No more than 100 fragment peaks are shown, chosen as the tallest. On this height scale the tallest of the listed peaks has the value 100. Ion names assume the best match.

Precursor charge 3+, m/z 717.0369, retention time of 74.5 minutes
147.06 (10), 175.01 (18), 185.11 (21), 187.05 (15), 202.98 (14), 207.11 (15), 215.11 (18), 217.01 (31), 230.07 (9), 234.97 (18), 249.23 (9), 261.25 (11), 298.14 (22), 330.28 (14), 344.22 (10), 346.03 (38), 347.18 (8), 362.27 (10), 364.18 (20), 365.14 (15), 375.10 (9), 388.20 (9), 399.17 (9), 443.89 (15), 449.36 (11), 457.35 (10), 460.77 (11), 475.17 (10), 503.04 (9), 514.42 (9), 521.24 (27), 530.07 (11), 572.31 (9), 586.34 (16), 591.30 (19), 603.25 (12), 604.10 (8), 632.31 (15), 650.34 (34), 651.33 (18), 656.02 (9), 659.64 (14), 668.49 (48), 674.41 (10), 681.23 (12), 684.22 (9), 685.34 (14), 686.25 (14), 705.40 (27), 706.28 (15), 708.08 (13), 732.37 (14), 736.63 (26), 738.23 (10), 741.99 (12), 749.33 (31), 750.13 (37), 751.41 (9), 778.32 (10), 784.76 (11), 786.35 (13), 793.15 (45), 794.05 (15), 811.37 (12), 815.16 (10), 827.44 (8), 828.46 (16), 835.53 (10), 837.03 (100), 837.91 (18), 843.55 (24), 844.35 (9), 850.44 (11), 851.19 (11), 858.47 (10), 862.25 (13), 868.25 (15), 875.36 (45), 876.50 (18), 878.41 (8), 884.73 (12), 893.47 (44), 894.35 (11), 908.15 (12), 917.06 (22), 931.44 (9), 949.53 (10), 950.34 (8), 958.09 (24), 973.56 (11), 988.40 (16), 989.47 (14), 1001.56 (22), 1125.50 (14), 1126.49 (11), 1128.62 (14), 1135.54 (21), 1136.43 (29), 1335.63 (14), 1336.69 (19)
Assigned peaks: 175.01 is y1; 388.20 is y4; 475.17 is y5; 705.40 is y7; 875.36 is y9; 1125.50 is y11; 1335.63 is y13; 668.49 is y13++; 750.13 is y14++; 793.15 is y15++; 837.03 is y16++; 893.47 is y17++; 958.09 is y18++; 1001.56 is y19++; 364.18 is b3; 586.34 is y6-H2O; 858.47 is y9-NH3; 217.01 is b2-H2O; 346.03 is b3-H2O; 207.11 is a2; 988.40 is y10 or b19++; 706.28 is y7 13C; 876.50 is y9 13C; 1126.49 is y11 13C
Leading candidate: FSEISSYPLHLGITESGGVR 99%
Calculated monoisotopic mass: 2148.0851 Da | Mass error: +1.7 ppm | Intensity explained: 38% | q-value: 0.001 | Source protein: 4-hydroxy-3-methylbut-2-en-1-yl diphosphate synthase (flavodoxin) (ispG, D6GRA8) | Measured neutral mass: 2148.089 Da

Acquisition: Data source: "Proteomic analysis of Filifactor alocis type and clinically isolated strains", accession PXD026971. organism=Filifactor alocis. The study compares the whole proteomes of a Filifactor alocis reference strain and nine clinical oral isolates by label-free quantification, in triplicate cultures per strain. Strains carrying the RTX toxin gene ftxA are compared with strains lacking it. Sample conditions: material: cells; medium: fastidious anaerobe agar; time: 3 days; extract: tryptic digest (PreOmics iST). Cleavage enzyme: trypsin. Precursors were fragmented using HCD; instrument: Orbitrap Fusion. Fragments were measured at unit resolution, so match them within 0.5 m/z.